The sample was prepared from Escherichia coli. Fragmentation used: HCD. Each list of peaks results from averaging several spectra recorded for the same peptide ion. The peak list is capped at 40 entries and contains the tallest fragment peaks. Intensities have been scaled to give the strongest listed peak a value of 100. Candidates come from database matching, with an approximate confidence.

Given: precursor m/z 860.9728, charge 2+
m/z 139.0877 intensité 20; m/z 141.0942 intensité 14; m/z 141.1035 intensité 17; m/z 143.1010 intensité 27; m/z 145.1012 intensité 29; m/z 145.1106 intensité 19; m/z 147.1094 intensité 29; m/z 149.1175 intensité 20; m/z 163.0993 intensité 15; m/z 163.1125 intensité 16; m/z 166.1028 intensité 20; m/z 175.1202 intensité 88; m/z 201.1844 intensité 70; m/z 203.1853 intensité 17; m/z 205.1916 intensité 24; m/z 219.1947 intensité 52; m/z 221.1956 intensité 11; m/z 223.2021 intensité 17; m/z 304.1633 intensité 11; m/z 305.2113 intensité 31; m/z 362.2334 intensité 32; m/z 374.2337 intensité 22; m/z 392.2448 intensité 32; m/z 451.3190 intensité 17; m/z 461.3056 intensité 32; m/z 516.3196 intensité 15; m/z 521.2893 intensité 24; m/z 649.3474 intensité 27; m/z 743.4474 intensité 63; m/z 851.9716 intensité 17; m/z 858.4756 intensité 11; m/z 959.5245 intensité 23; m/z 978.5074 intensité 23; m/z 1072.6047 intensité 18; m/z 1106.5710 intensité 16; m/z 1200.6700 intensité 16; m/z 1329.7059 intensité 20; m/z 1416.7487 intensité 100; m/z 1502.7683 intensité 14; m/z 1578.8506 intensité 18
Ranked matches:
#1 [iTRAQ8plex]-SEQLTDQVLVER, 99%
Chemical formula: C66[13C]7H125N20[15N]O26; Calculated mass: 1719.9310 Da; Bond coverage: 10 of 11; Protein match: ECF RNA polymerase sigma-E factor (rpoE, P0AGB6); Position in protein: 2-13; Species: Escherichia coli; Order taken from the database: L9-V10
Fragment assignments: y1 175.1202, y2 304.1633, whole tag 305.2113, b1 392.2448, y4 516.3196, b2 521.2893, b3 649.3474, y6 743.4474, precursor-H2O^2 851.9716, y7 858.4756, y8 959.5245, b6 978.5074, y9 1072.6047, b7 1106.5710, y10 1200.6700, y11 1329.7059